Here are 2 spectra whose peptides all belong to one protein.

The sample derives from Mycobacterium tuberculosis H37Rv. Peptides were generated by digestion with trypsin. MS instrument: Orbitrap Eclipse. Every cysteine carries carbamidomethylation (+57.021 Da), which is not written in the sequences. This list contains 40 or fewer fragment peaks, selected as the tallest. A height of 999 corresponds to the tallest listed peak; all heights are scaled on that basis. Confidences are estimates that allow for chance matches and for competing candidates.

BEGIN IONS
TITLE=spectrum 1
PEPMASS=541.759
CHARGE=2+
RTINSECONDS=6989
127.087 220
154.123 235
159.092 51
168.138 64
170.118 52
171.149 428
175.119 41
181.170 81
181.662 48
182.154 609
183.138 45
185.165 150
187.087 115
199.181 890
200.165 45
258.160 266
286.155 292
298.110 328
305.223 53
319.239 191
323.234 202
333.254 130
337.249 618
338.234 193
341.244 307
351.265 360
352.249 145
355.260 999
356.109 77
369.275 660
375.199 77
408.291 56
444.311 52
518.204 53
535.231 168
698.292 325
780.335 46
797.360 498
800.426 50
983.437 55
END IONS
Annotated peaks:
| m/z | ion |
|---|---|
| 375.199 | y4 |
| 535.231 | y5 |
| 698.292 | y6 |
| 797.360 | y7 |
| 983.437 | y8 |
| 286.155 | b2 |
| 518.204 | y5-NH3 |
| 780.335 | y7-NH3 |
| 258.160 | a2 |
| 159.092 | imm(W) |
Interpretation: VWVYCGNGK
Est. probability: 99%

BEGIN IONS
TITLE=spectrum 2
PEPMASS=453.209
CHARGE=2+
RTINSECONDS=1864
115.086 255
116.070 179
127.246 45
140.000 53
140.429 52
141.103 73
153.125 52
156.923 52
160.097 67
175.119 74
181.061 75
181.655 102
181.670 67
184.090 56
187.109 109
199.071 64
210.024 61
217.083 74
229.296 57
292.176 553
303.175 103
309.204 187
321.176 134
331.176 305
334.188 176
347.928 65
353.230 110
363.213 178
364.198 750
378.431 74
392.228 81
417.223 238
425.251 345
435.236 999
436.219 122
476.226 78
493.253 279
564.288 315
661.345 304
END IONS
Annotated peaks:
| m/z | ion |
|---|---|
| 175.119 | y1 |
| 303.175 | y2 |
| 493.253 | y3 |
| 564.288 | y4 |
| 661.345 | y5 |
| 331.176 | y5^2 |
| 476.226 | y3-NH3 |
| 217.083 | a2 |
Interpretation: EDPAW(kyn)QR
Est. probability: 90%

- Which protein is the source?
  Diacylglycerol acyltransferase/mycolyltransferase Ag85A (fbpA, P9WQP3).

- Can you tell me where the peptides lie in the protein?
  EDPAWQR (227-233), VWVYCGNGK (250-258).

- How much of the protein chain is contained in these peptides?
  16 out of 338 residues (5%).